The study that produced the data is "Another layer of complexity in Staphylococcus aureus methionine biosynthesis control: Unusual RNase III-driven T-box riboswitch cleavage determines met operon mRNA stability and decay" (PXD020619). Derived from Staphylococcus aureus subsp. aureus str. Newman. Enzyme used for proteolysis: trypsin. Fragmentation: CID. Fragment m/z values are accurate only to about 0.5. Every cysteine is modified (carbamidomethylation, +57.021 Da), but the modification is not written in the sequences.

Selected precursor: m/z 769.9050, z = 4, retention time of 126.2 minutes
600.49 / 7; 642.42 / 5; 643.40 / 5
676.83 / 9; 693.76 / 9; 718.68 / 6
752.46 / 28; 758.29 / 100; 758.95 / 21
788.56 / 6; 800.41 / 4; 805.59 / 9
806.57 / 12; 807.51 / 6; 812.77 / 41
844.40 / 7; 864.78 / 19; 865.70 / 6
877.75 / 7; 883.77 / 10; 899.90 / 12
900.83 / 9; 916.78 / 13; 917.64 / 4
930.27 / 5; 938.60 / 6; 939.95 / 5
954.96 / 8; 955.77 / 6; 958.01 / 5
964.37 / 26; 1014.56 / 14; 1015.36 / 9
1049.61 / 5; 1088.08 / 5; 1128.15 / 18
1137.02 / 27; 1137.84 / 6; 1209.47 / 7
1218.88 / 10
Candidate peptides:
1. VAAADTIYPFTQAENVWLPNK[+8.0142]NDIIEK[+8.0142] | probable
Bonds covered: 7 of 26
Peak identities: 758.29 (y19(3+)) | 812.77 (y20(3+)) | 1137.02 (y19(2+)) | 964.37 (y16(2+)) | 864.78 (y14(2+)) | 1014.56 (y17(2+)) | 899.90 (y15(2+)) | 676.83 (y17(3+)) | 805.59 (b8) | 954.96 (y16-H2O(2+)) | 1088.08 (y18(2+)) | 642.42 (b7) | 1049.61 (b10)